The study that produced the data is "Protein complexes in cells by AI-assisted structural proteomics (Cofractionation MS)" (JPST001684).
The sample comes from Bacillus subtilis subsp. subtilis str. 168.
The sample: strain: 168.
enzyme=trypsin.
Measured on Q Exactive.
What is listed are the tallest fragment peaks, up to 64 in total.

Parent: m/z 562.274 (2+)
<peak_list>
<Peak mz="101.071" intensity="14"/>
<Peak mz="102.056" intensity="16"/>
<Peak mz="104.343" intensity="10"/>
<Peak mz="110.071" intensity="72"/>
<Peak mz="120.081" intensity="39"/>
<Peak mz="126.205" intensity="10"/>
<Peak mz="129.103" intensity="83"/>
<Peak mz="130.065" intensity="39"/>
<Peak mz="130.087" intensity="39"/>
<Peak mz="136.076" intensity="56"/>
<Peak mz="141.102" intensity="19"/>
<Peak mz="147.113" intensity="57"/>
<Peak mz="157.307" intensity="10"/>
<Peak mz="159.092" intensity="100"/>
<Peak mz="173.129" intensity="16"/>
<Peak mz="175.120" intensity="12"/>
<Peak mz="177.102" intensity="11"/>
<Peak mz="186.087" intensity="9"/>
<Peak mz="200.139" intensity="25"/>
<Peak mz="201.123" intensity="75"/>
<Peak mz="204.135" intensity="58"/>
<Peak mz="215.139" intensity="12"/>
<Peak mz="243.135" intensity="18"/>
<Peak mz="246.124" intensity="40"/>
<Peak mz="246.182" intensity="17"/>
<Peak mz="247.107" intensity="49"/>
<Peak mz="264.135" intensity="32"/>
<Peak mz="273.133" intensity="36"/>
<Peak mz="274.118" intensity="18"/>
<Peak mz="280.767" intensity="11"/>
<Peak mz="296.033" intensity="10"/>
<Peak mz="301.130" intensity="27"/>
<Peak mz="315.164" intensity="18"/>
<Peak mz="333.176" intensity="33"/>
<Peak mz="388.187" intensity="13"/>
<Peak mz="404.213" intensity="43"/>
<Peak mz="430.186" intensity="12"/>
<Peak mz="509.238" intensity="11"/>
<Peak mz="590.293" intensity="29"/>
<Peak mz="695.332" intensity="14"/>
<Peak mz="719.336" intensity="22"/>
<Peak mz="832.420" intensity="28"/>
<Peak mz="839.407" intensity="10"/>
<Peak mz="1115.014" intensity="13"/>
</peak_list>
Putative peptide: QYLEWAEGK - very high, 99%
Modifications: none
Molecular formula: C52H74N12O16
Monoisotopic mass: 1122.5346 Da
Backbone bonds with an ion: 7 of 8
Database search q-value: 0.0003
From protein: Replicative helicase loading/DNA remodeling protein DnaB (dnaB, P07908)
Location: 403-411
Taxon: Bacillus subtilis
Measured neutral mass: 1122.533 Da
Order not fixed by the main ion series: Q1-Y2
Fragment matches: 101.071 a1 | 102.056 Imm-E | 129.103 y1-H2O | 130.087 y1-NH3 | 136.076 Imm-Y | 147.113 y1 | 159.092 Imm-W | 204.135 y2 | 215.139 int LE-CO | 243.135 int LE | 264.135 a2 | 274.118 b2-H2O | 315.164 y3-H2O | 333.176 y3 | 388.187 b3-NH3 | 404.213 y4 | 590.293 y5 | 719.336 y6 | 832.420 y7